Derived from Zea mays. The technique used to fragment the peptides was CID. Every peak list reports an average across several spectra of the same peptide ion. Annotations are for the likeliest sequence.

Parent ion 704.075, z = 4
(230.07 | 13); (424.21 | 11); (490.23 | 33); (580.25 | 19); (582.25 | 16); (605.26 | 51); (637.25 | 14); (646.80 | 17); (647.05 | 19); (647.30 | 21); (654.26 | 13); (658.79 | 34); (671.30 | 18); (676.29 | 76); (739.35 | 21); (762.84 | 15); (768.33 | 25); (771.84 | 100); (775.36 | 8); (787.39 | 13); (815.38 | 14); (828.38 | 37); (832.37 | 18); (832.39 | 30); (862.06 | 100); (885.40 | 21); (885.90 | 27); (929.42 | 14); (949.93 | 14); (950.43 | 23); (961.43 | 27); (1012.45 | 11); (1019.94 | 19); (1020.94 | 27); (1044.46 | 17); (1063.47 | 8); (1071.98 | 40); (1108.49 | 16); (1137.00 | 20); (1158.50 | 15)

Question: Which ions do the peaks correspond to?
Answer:
b2: 230.07
y3: 490.23
PEHAF internal: 582.25
y4: 605.26
y22(4+): 646.80
y22(4+) iso1: 647.05
y22(4+) iso2: 647.30
b6-NH3: 654.26
y11(2+): 658.79
b6: 671.30
y5: 676.29
y13-H2O(2+): 762.84
b7: 768.33
y13(2+): 771.84
y6: 775.36
y14(2+): 828.38
y7: 832.39
y22(3+): 862.06
y15(2+): 885.40
y15(2+) iso1: 885.90
y16(2+): 949.93
y16(2+) iso1: 950.43
y8: 961.43
b18(2+): 1019.94
b9: 1044.46
y18-NH3(2+): 1063.47
y18(2+): 1071.98
y9: 1108.49
b10: 1158.50

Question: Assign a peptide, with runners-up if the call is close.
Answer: NDPSKEPFENLPEHAFEGVADWER (confidence 99%)